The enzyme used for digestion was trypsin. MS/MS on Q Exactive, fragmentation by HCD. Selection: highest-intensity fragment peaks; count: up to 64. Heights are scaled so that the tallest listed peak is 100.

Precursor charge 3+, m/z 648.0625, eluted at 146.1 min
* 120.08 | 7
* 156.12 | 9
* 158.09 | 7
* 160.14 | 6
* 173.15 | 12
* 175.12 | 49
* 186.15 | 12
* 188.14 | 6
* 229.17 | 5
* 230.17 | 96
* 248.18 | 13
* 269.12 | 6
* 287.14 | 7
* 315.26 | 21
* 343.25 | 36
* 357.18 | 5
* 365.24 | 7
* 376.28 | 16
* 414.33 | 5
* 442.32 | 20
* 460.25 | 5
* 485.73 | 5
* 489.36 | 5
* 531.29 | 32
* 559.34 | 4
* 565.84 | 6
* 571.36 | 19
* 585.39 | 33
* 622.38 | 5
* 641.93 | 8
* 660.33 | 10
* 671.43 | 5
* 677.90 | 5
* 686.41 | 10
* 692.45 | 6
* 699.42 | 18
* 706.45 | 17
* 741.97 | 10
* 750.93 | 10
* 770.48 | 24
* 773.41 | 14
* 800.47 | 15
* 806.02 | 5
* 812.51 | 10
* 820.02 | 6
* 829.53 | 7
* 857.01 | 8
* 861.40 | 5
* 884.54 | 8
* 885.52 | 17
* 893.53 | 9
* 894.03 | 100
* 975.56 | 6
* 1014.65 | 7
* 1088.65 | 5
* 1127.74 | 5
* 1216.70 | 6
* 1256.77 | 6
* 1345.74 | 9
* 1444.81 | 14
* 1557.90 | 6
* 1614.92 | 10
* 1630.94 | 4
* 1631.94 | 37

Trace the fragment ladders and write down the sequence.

Given a precursor m/z of 648.0625 and a charge of 3+, the neutral mass equals 1941.166 Da.

y ladder as read from the C-terminus, with water plus a proton (19.018) as the base:
y1 175.12: +156.10 = R
y ion 460.25: +285.13 = a gap, perhaps E + R, or V + W
y ion 531.29: +71.04 = A
y ion 660.33: +129.04 = E
y ion 773.41: +113.08 = L/I
Between the last y ion and the whole peptide (MH+): 1168.76 = an open gap

b ions: N-terminus first, starting mass one proton (1.007):
b1 343.25: +342.24 = L/I with the terminal +229.16
b2 442.32: +99.07 = V
b3 571.36: +129.04 = E
b4 699.42: +128.06 = Q
b5 812.51: +113.09 = L/I

b 812.51 plus y 773.41 differs from the neutral mass plus two protons by 357.26 = K(+229.16)

Reading, N- to C-terminus: (tmt)-LVEQLK(tmt)LEA[285.13 Da]R (unresolved stretches are given as masses). Each L may be isoleucine.

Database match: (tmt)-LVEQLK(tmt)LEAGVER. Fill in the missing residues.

- GVE: calculated 285.132, observed 285.13
Peptide mass: 1941.166 Da (calculated).

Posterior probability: 99%
Annotation: 230.17 is intact tag | 175.12 is y1 | 343.25 is b1 | 585.39 is b6²⁺ | 531.29 is y5 | 770.48 is b10²⁺ | 315.26 is a1 | 442.32 is b2 | 571.36 is b3 | 699.42 is b4 | 706.45 is b8²⁺ | 800.47 is y12²⁺ | 773.41 is y7 | 741.97 is b9²⁺ | 686.41 is y10²⁺ | 660.33 is y6 | 750.93 is y11²⁺ | 812.51 is b5 | 641.93 is b7²⁺ | 884.54 is b12²⁺ | 287.14 is y2-NH3 | 158.09 is y1-NH3 | 820.02 is b11²⁺ | 565.84 is y8²⁺ | 460.25 is y4 | 677.90 is y10-NH3²⁺ | 622.38 is y9²⁺ | 414.33 is a2 | 671.43 is a4 | 357.18 is VEQ internal